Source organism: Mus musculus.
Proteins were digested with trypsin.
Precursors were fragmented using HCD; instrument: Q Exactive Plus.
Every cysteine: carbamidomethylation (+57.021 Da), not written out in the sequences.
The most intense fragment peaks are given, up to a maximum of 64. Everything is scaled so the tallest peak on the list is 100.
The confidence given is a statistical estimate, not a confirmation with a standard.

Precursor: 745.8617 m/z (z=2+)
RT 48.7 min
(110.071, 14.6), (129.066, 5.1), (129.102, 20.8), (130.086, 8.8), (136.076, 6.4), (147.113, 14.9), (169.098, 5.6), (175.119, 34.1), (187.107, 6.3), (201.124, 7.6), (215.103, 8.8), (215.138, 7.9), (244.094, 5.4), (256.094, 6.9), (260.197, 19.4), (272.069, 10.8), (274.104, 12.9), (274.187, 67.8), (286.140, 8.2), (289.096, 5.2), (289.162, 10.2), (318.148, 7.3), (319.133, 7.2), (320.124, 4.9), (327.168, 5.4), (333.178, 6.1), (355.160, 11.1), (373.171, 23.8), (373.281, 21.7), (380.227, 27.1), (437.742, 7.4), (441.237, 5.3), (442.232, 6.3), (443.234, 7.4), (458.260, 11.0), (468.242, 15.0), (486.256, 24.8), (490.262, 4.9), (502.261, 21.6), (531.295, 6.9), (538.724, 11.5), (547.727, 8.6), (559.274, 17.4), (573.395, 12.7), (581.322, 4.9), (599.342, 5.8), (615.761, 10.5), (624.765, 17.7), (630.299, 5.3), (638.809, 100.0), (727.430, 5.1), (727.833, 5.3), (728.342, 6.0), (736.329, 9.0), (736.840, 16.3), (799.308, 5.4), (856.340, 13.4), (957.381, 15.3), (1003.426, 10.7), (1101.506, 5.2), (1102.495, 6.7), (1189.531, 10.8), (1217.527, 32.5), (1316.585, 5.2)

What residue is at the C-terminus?
Arginine (R)

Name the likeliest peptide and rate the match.
VDASDEDRISEVR (99%)

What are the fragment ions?
175.119 [y(1)] | 187.107 [a(2)] | 201.124 [internal IS] | 215.103 [b(2)] | 256.094 [internal DAS-H2O] | 274.104 [internal DAS] | 274.187 [y(2)] | 286.140 [b(3)] | 355.160 [b(4)-H2O] | 373.171 [b(4)] | 380.227 [y(6)++] | 437.742 [y(7)++] | 490.262 [y(4)] | 502.261 [y(8)++] | 630.299 [y(11)-NH3++] | 638.809 [y(11)++] | 1101.506 [y(9)-NH3] | 1189.531 [a(11)] | 1217.527 [b(11)] | 1316.585 [b(12)]

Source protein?
Synaptojanin-1 (Synj1, Q8CHC4), residues 108 to 120.

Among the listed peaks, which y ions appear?
y1, y2, y4, y6, y7, y8 and y11.

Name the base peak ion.
m/z 638.809 represents y(11)++, namely the last 11 residues (ASDEDRISEVR), charge 2+.